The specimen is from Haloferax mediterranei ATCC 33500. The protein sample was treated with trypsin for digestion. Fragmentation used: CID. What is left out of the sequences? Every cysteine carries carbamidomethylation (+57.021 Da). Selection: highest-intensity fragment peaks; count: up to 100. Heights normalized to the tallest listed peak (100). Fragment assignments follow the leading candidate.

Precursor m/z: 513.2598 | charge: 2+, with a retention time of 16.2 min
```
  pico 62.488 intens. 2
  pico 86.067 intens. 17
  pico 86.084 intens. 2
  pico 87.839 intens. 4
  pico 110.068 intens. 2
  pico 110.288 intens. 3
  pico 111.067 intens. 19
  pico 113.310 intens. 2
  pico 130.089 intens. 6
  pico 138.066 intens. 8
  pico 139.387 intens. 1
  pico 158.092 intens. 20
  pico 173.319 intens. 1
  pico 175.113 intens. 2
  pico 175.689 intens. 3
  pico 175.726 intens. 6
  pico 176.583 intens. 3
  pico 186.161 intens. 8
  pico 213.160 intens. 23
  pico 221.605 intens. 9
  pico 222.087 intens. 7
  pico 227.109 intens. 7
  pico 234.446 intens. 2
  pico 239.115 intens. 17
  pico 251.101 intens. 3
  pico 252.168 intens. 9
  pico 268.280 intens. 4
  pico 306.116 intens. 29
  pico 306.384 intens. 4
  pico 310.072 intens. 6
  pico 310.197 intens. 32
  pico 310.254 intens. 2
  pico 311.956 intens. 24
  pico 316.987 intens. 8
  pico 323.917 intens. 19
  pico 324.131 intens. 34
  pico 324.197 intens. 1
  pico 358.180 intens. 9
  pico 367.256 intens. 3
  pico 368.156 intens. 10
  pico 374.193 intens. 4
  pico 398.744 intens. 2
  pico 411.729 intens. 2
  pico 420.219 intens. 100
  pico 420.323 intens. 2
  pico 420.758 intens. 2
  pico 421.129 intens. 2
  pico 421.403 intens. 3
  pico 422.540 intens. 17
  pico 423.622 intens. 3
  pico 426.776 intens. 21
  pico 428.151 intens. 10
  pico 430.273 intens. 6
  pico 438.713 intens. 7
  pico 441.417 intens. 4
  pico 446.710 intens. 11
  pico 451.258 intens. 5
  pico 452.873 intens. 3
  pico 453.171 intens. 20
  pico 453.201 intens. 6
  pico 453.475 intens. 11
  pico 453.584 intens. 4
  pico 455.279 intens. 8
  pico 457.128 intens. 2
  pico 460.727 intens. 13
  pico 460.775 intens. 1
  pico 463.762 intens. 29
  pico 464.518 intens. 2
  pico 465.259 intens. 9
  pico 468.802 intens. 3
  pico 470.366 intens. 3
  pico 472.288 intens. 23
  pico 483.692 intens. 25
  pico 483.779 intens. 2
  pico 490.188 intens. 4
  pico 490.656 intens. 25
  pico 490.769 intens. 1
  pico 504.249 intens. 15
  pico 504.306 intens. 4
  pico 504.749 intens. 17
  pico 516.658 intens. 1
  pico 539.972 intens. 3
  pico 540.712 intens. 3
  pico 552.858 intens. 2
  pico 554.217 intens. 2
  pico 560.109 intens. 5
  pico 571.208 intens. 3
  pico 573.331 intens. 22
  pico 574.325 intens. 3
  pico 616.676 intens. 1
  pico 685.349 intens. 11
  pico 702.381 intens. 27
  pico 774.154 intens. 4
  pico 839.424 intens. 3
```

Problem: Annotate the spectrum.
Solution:
472.288	y4
573.331	y5 +T
702.381	y6 +E
839.424	y7 +H
420.219	y7++
324.131	b3 +DAH
453.171	b4 +E
554.217	b5 +T
158.092	y1-NH3
685.349	y6-NH3
306.116	b3-H2O
504.249	prec-H2O++
504.749	prec-NH3++
368.156	int. HET

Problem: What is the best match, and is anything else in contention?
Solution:
1) DAHETPLSR | fairly high, 90%

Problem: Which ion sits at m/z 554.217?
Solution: Assignment for m/z 554.217: b5, i.e. the first 5 residues (DAHET), charge 1+.

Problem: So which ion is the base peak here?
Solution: Assignment for m/z 420.219: y7++, i.e. the last 7 residues (HETPLSR), charge 2+.